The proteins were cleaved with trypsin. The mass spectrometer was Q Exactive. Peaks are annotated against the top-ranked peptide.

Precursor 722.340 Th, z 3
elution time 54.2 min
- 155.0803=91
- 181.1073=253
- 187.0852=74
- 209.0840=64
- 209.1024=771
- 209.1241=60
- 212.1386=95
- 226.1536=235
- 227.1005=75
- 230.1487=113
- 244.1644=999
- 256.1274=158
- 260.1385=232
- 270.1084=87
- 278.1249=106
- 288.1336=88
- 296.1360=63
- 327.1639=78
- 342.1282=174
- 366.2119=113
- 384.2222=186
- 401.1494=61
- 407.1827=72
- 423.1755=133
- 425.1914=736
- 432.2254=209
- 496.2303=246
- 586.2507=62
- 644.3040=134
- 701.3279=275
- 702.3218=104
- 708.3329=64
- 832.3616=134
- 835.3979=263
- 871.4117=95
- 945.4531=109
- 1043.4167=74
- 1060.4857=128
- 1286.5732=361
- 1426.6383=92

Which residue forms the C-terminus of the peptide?
It is lysine (K).

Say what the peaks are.
ion	m/z
y2	244.1644
y4	432.2254
y6	644.3040
y7	701.3279
y8	832.3616
y9	945.4531
y10	1060.4857
y12	1286.5732
y16^2+	835.3979
b2	288.1336
b3	425.1914
b4	496.2303
y2-H2O	226.1536
y11-H2O^2+	586.2507
b3-H2O	407.1827
a2	260.1385
PG internal	155.0803
HA-CO internal	181.1073
HA internal	209.1024
TK-H2O internal	212.1386
PE internal	227.1005
TK internal	230.1487
PGT internal	256.1274
GPD internal	270.1084
APGT internal	327.1639
PED internal	342.1282
PGTK internal	384.2222
MGPD internal	401.1494

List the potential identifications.
TWHAPGTKPEDLMGPDGMPK (0.99)

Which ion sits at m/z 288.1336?
The peak at m/z 288.1336 is b2: the first 2 residues (TW), charge 1+.

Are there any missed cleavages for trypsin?
Missed sites: 0.

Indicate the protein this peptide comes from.
Exo-alpha-sialidase (NITMOv2_0447, A0A0K2G7E8), residues 73 to 92.